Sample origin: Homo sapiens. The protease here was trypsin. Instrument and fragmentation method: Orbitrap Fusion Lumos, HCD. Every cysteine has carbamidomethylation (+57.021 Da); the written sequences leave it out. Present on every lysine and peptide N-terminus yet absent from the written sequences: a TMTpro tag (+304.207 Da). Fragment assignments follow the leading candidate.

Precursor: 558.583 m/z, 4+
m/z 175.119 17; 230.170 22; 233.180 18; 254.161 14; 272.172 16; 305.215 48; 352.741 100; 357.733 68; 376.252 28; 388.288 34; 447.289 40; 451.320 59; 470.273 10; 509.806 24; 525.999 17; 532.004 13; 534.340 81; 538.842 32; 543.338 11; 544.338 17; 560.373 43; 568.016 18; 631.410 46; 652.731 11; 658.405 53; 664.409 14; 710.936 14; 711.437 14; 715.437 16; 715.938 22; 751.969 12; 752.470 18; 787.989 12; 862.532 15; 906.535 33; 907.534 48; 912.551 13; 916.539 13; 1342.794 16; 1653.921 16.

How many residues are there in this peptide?
The peptide is 12 residues long.

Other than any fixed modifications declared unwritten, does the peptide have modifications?
Yes, specifically phosphorylation on S9.

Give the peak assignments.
{"305.215": "whole tag", "352.741": "y3++", "376.252": "b1+", "447.289": "b2+", "451.320": "y1+", "560.373": "b3+", "631.410": "b4+", "715.437": "b9-H3PO4++", "715.938": "b9-H3PO4++ isotope", "751.969": "y8-H3PO4++", "752.470": "y8-H3PO4++ isotope", "1653.921": "y9-H2O+"}

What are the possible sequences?
AALAPAKES[+79.9663]PRK (confidence 0.99)

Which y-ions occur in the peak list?
y1 and y3.

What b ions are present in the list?
b1, b2, b3 and b4.

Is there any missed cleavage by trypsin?
Total missed: 2 (after K7 and R11).

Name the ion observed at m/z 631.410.
The signal at m/z 631.410 is annotated b4+: the first 4 residues (AALA), charge 1+.